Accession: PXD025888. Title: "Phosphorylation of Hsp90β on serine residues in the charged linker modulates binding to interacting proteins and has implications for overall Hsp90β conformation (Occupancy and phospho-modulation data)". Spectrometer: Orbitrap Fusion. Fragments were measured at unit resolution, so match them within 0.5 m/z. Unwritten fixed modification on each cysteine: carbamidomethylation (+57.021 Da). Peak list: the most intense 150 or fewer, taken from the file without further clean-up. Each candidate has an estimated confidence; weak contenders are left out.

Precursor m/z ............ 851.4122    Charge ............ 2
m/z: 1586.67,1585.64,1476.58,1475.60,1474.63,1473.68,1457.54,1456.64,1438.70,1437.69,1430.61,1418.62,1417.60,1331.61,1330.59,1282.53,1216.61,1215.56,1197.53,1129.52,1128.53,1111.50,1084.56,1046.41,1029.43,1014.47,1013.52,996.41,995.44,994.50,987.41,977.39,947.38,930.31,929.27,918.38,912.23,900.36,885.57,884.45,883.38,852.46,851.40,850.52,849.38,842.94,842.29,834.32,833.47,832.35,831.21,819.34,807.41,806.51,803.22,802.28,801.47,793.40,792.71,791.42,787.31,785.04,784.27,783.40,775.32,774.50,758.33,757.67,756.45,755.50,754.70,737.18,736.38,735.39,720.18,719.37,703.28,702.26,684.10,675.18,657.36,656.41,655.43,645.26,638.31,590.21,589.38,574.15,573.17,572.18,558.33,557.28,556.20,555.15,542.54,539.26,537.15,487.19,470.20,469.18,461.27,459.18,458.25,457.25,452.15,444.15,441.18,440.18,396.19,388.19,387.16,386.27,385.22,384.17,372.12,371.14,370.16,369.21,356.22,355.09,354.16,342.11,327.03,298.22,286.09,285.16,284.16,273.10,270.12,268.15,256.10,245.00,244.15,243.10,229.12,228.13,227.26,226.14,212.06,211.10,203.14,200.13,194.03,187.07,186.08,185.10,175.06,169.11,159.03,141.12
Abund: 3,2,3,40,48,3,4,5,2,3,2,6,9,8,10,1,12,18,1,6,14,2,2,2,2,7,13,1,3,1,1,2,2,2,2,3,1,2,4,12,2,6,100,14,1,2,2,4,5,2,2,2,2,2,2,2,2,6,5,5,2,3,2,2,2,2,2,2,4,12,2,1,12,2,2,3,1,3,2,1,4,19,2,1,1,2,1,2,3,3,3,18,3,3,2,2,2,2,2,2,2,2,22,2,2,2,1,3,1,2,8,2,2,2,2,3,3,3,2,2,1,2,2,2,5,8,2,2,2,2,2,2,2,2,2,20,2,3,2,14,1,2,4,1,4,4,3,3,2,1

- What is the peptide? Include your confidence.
  1) VQGSDSDEEVVVATTR[+10.0083] (0.99)

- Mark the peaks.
  185.10 (y1+), 286.09 (y2+), 387.16 (y3+), 458.25 (y4+), 557.28 (y5+), 656.41 (y6+), 755.50 (y7+), 884.45 (y8+), 1013.52 (y9+), 1128.53 (y10+), 1215.56 (y11+), 1330.59 (y12+), 1417.60 (y13+), 1474.63 (y14+), 228.13 (b2+), 285.16 (b3+), 487.19 (b5+), 947.38 (b9+), 1046.41 (b10+), 369.21 (y3-H2O+), 440.18 (y4-H2O+), 539.26 (y5-H2O+), 638.31 (y6-H2O+), 1111.50 (y10-NH3+), 1197.53 (y11-H2O+), 1456.64 (y14-H2O+), 1585.64 (y15-NH3+), 211.10 (b2-NH3+), 354.16 (b4-H2O+), 355.09 (b4-NH3+), 469.18 (b5-H2O+), 470.20 (b5-NH3+), 556.20 (b6-H2O+), 929.27 (b9-H2O+), 1029.43 (b10-NH3+), 200.13 (a2+), 388.19 (y3+ M+1), 558.33 (y5+ M+1), 657.36 (y6+ M+1), 756.45 (y7+ M+1), 885.57 (y8+ M+1), 1014.47 (y9+ M+1), 1129.52 (y10+ M+1), 1216.61 (y11+ M+1), 1331.61 (y12+ M+1), 1418.62 (y13+ M+1), 1475.60 (y14+ M+1), 1586.67 (y15-NH3+ M+1)

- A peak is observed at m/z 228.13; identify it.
  That's b2+ at m/z 228.13, in other words the first 2 residues (VQ), charge 1+.

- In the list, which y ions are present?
  y1, y2, y3, y4, y5, y6, y7, y8, y9, y10, y11, y12, y13 and y14.

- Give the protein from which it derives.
  Valine--tRNA ligase (VARS1, P26640), residues 522 to 537.

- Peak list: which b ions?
  b2, b3, b5, b9 and b10.